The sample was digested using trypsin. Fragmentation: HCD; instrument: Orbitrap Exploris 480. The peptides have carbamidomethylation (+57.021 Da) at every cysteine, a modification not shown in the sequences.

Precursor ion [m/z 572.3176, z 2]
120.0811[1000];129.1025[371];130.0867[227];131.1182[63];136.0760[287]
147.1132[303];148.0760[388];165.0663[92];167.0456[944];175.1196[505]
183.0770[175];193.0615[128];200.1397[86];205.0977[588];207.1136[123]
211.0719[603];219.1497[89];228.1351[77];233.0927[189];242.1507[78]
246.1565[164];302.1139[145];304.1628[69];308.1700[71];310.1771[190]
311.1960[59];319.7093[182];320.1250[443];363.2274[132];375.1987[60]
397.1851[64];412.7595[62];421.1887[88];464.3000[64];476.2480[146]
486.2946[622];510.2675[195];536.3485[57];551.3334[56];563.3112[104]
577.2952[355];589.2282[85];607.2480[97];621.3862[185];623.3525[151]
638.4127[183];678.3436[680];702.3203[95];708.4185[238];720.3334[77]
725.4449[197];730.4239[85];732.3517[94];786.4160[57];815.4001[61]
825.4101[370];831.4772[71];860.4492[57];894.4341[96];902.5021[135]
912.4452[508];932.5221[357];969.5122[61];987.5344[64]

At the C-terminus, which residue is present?
Arginine, i.e. R.

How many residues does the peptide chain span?
It has 10 residues.

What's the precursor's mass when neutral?
1142.621 Da, the result of (m/z minus 1.00728) times 2.

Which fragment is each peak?
y1 175.1196; y5 638.4127; y5^2 319.7093; y6 725.4449; y6^2 363.2274; y7^2 412.7595; y8^2 486.2946; b3 320.1250; b9 969.5122; y5-NH3 621.3862; y5-NH3^2 311.1960; y6-NH3 708.4185; b3-H2O 302.1139; prec-H2O^2 563.3112; int. PPLR 464.3000; immonium F 120.0811

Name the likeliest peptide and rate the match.
GDFVSPPLRR
P(correct): 0.99

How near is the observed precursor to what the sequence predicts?
Compared with the calculated m/z (572.3171), the error amounts to +0.9 ppm.